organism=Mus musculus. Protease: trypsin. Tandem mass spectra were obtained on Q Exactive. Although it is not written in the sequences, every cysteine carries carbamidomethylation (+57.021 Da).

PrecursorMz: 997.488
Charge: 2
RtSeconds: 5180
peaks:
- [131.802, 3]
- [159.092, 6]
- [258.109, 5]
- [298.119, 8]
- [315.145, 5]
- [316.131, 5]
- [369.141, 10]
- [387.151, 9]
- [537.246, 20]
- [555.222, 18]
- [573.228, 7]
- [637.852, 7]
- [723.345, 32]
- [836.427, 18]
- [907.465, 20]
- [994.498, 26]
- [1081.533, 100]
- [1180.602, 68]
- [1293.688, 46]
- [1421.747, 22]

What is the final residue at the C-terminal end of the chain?
Arginine, written R.

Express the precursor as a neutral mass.
1992.961 Da, obtained as 2 × (m/z − 1.00728).

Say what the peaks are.
y(4) = 537.25, y(6) +SV = 723.35, y(7) +I = 836.43, y(8) +A = 907.47, y(9) +S = 994.50, y(10) +S = 1081.53, y(11) +V = 1180.60, y(12) +L = 1293.69, y(13) +Q = 1421.75, b(3) +EGA = 258.11, b(4) +E = 387.15, b(5) +W = 573.23, b(4)-H2O = 369.14, b(5)-H2O = 555.22, int EW-H2O = 298.12, int WQ = 315.15, int EW = 316.13, imm W = 159.09

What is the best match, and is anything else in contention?
1. EGAEWQLVSSAISVTTCR (confident, 99%)

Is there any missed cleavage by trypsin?
No.

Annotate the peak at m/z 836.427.
m/z 836.427 is labelled y(7), which refers to the last 7 residues (ISVTTCR), charge 1+.

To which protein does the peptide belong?
Titin (Ttn, A2ASS6), residues 32556 to 32573.

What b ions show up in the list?
b3, b4 and b5.